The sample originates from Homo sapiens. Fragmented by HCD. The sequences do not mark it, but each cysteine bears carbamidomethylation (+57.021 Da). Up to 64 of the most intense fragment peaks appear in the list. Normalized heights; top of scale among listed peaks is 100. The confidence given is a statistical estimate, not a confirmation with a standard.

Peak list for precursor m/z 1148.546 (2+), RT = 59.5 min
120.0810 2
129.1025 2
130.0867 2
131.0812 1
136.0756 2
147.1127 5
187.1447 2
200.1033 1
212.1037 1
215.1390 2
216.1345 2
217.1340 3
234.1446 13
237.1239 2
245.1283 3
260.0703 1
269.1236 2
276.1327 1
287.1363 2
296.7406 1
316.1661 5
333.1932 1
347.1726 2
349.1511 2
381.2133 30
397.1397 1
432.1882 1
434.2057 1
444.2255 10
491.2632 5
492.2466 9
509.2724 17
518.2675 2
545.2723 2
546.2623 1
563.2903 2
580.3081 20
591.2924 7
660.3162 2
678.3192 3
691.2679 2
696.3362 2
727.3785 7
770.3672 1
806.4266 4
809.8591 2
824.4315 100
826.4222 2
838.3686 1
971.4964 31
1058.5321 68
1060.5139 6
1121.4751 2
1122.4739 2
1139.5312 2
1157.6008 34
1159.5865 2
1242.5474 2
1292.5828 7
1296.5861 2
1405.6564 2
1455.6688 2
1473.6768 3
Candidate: [Acetyl]-CTYGQTLLCVSFPFAQFSK
Est. probability: 99%
Alternative assignments: -
Molecular formula: C105H154N24O30S2
Calculated monoisotopic mass: 2295.0704 Da
Matched intensity: 88%
Protein: Deoxyribonuclease-2-alpha (DNASE2, O00115)
Protein positions: 151-169
Protein's organism: Homo sapiens
Fragment matches: imm F 120.08, y1-18 129.10, y1-17 130.09, imm Y 136.08, y1 147.11, TL-28 internal 187.14, AQ internal 200.10, TL internal 215.14, y2-18 216.13, FP-28 internal 217.13, y2 234.14, FP internal 245.13, GQT-18 internal 269.12, QF internal 276.13, GQT internal 287.14, PFA internal 316.17, FAQ internal 347.17, YGQ internal 349.15, y3 381.21, AQFS internal 434.21, PFAQ internal 444.23, y4-18 491.26, y4-17 492.25, y4 509.27, y5 580.31, PFAQF internal 591.29, y6 727.38, y7-18 806.43, y7 824.43, y8 971.50, y9 1058.53, b9-18 1121.48, b9-18+i 1122.47, precursor-18^2 1139.53, y10 1157.60